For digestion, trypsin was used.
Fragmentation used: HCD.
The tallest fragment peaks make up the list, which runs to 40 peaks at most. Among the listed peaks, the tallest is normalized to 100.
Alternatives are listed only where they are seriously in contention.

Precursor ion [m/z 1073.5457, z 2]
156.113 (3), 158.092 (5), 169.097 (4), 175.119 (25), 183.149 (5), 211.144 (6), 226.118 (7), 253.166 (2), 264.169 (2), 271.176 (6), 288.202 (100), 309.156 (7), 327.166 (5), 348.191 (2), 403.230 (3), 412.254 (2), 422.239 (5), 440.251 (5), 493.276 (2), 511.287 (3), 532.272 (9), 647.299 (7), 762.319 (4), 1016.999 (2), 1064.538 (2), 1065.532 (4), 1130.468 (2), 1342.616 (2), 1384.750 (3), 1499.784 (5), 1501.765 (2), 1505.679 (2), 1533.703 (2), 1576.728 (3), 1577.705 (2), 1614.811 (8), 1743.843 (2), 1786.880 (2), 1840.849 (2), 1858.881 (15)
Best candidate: LPAGTIGYLVNRDDEEDLR
Confidence in the match: 70%
Lower-ranked matches: LPAGTIGYLVNRDEDEDLR, probability 20%
Peak assignments for the first candidate:
156.113 3 ?
158.092 5 y1-NH3+
169.097 4 int(PA)
175.119 25 y1+
183.149 5 a2+
211.144 6 b2+
226.118 7 int(PAG)
253.166 2 ?
264.169 2 b3-H2O+
271.176 6 y2-NH3+
288.202 100 y2+
309.156 7 ?
327.166 5 int(PAGT)
348.191 2 ?
403.230 3 y3+
412.254 2 a5+
422.239 5 b5-H2O+
440.251 5 b5+
493.276 2 ?
511.287 3 ?
532.272 9 y4+
647.299 7 ?
762.319 4 ?
1016.999 2 y18++
1064.538 2 prec-H2O++
1065.532 4 ?
1130.468 2 ?
1342.616 2 ?
1384.750 3 ?
1499.784 5 ?
1501.765 2 ?
1505.679 2 ?
1533.703 2 ?
1576.728 3 y13-NH3+
1577.705 2 ?
1614.811 8 b15+
1743.843 2 b16+
1786.880 2 ?
1840.849 2 ?
1858.881 15 b17+